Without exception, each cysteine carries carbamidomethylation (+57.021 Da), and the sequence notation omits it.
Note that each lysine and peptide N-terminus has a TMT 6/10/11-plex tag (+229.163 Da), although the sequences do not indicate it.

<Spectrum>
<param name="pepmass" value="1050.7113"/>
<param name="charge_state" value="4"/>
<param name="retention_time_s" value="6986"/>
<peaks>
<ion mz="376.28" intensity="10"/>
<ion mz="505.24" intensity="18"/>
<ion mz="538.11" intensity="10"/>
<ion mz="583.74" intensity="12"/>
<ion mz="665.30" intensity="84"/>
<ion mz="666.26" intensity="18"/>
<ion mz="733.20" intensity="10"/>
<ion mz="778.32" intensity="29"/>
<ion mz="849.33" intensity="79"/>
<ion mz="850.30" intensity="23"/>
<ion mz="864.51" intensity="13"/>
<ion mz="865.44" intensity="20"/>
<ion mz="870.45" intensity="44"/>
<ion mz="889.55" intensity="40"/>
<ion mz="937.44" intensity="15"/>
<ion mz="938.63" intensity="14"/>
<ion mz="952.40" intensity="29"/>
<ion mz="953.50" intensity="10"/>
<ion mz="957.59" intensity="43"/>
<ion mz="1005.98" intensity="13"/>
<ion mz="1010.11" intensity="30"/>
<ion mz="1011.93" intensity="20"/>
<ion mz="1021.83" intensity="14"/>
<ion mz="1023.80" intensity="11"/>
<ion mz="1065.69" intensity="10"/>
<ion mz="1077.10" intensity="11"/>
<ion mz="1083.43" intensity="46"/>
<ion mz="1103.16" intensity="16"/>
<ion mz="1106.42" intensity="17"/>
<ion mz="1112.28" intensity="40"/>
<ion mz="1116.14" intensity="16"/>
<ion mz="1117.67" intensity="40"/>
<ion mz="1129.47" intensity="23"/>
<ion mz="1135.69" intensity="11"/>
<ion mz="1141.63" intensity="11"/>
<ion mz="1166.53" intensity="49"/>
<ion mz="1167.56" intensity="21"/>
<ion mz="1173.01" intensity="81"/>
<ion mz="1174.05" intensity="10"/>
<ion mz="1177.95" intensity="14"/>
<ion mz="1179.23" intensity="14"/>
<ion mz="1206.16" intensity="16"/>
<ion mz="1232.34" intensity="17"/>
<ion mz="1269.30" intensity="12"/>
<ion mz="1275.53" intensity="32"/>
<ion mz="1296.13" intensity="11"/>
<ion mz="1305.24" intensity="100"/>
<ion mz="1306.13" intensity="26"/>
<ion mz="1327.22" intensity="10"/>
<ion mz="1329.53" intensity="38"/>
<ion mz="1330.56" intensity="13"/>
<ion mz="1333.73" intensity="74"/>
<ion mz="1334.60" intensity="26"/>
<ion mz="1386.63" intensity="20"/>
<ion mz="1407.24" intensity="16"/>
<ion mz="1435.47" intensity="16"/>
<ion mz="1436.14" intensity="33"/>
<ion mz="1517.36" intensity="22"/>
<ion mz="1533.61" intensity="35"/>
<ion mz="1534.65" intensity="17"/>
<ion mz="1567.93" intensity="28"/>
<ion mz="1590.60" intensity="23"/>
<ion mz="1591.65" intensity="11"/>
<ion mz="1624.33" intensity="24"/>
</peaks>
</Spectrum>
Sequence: CDLCAPGYYGFGPTGCQACQCSHEGALSSLCEK as its M+1 isotope (confidence 85%)
Mods: only the fixed ones; Molecular formula: C169[13C]8H270N46[15N]2O58S6; Calculated monoisotopic mass: 4197.8187 Da; Explained intensity: 67%; Bond coverage: 17 of 32; From protein: Laminin subunit beta-2 (LAMB2, P55268); Residues whose order the peaks leave open: C1-D2, L3-A5, P6-Y8, P13-T14, C16-A18, C19-C21, S22-A26, S29-L30
Peak annotations:
376.28	y1
505.24	y2
665.30	y3
865.44	y5
952.40	y6
1177.95	y18(2+)
1206.16	y19(2+)
1305.24	y21(2+)
870.45	y21(3+)
1333.73	y22(2+)
889.55	y22(3+)
1407.24	y23(2+)
1435.47	y24(2+)
957.59	y24(3+)
1517.36	y25(2+)
1011.93	y25(3+)
1117.67	y28(3+)
1232.34	y31(3+)
849.33	b5
1166.53	b8
583.74	b8(2+)
1329.53	b9
1386.63	b10
1533.61	b11
1590.60	b12
1103.16	b18(2+)
1327.22	b21(2+)
1567.93	b26(2+)
1624.33	b27(2+)
1296.13	y21-H2O(2+)
778.32	b4 or y4
666.26	y3+i
850.30	b5+i
953.50	y6+i
1167.56	b8+i
1330.56	b9+i
1534.65	b11+i
1591.65	b12+i

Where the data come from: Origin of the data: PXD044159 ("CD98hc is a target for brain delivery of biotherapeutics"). Sample species: Homo sapiens. Protease used: trypsin. Spectra were recorded on Orbitrap Fusion using CID fragmentation. The fragment scans are low resolution (about ±0.5 m/z).